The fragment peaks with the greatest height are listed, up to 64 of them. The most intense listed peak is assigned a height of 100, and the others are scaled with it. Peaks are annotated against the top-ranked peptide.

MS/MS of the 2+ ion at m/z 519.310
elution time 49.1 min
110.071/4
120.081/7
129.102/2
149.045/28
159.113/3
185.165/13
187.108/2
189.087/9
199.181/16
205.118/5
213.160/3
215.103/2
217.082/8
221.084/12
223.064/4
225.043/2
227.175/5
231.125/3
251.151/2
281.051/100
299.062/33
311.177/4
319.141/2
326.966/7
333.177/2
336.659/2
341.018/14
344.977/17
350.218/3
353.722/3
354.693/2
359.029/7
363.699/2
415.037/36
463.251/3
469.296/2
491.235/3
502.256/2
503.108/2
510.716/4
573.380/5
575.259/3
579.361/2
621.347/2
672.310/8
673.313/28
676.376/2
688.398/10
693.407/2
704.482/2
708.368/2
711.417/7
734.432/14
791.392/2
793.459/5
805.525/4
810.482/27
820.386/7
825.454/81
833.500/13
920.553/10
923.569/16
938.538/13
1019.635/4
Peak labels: y2+ +SV at 205.118 | y6+ at 688.398 | y7+ +H at 825.454 | y8+ +L at 938.538 | b2+ +VL at 213.160 | b3+ +H at 350.218 | b5+ +DR at 621.347 | b5++ at 311.177 | b6+ +I at 734.432 | b7+ +V at 833.500 | y2-H2O+ at 187.108 | a2+ at 185.165 | immonium H at 110.071
Best hit: VLHDRIVSV
How sure: 0.99
PTMs: none; Monoisotopic mass: 1036.6029 Da; Matched intensity: 25%; Bond coverage: 6 of 8; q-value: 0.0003; Protein's organism: Homo sapiens; Measured neutral mass: 1036.605 Da
Another precursor seems to contribute: ILVKHLTNV, charge 2, m/z 518.83; its peaks: b2+ at 227.175 | y3+ at 333.177 | b6+ at 704.482 | y6+ at 711.417 | b7+ at 805.525 | y7+ at 810.482 | y8+ at 923.569

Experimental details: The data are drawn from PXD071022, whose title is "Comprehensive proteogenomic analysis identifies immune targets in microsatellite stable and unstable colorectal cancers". The biological source of the sample is Homo sapiens. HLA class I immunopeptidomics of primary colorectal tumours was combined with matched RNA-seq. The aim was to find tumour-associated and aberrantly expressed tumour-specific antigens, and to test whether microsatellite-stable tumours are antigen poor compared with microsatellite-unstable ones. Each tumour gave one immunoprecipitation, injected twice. Conditions of this sample: material: primary tumor tissue (rectum); clinical group: rectum adenocarcinoma; extract: HLA class I peptides (W6/32 immunoprecipitation). Was there a digestion step? No, the peptides were measured without protease treatment. The mass spectrometer was Orbitrap Ascend.